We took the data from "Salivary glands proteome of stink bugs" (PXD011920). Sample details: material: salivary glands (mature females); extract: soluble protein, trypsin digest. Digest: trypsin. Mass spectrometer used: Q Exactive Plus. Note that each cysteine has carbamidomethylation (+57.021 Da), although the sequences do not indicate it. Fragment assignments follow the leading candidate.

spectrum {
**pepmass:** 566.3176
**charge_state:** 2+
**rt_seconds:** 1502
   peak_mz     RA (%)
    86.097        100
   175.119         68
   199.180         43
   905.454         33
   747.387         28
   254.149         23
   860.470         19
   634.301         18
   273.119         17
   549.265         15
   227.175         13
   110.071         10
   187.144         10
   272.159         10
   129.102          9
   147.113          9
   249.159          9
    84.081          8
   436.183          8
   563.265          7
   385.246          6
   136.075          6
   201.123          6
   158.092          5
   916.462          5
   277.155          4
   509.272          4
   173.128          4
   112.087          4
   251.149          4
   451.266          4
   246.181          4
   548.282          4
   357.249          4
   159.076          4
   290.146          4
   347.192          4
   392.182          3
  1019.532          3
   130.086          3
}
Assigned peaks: 84.081 [imm(K-NH3)]; 86.097 [imm(L/I)]; 129.102 [y1-H2O]; 130.086 [y1-NH3]; 147.113 [y1]; 159.076 [b2]; 173.128 [internal SI-CO]; 199.180 [internal II-CO]; 201.123 [internal SI]; 227.175 [internal II]; 254.149 [b3-H2O]; 272.159 [b3]; 347.192 [y3]; 357.249 [a4]; 385.246 [b4]; 563.265 [y5]; 634.301 [y6]; 747.387 [y7]; 860.470 [y8]
Peptide: ASIILASEAEK
Probability: 0.99
Monoisotopic mass: 1130.6183 Da | Error: +2.1 ppm | Intensity explained: 58% | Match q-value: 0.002